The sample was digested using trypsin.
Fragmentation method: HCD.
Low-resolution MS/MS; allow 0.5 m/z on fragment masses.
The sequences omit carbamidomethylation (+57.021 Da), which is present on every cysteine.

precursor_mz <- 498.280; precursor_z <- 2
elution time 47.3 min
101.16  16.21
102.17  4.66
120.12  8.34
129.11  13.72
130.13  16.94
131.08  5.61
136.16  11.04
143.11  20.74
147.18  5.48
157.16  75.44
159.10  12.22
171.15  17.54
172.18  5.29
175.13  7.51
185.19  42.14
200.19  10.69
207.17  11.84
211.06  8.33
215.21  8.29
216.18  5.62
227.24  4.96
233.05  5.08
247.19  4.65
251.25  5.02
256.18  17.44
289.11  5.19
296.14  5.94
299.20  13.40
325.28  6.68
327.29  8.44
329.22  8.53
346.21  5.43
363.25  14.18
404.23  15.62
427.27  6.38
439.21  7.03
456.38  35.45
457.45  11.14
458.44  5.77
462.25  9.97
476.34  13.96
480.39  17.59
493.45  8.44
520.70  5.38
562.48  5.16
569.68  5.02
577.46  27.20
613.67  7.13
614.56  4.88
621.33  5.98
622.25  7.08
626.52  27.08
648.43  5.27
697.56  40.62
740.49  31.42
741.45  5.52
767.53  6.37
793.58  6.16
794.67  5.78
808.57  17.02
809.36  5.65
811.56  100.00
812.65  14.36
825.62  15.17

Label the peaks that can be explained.
175.13 (y1); 363.25 (y3); 476.34 (y4); 577.46 (y5); 740.49 (y6); 811.56 (y7); 185.19 (b2); 256.18 (b3); 346.21 (y3-NH3); 157.16 (a2); 136.16 (immonium Y); 741.45 (y6 isotope); 812.65 (y7 isotope)

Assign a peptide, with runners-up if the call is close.
AIAYTLSTR, probability 99%

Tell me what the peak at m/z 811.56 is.
The peak at m/z 811.56 is assigned to y7, which represents the last 7 residues (AYTLSTR), charge 1+.

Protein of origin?
Uncharacterized protein DR_A0282 (DR_A0282, Q9RYM9), residues 191 to 199.

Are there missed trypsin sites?
Zero.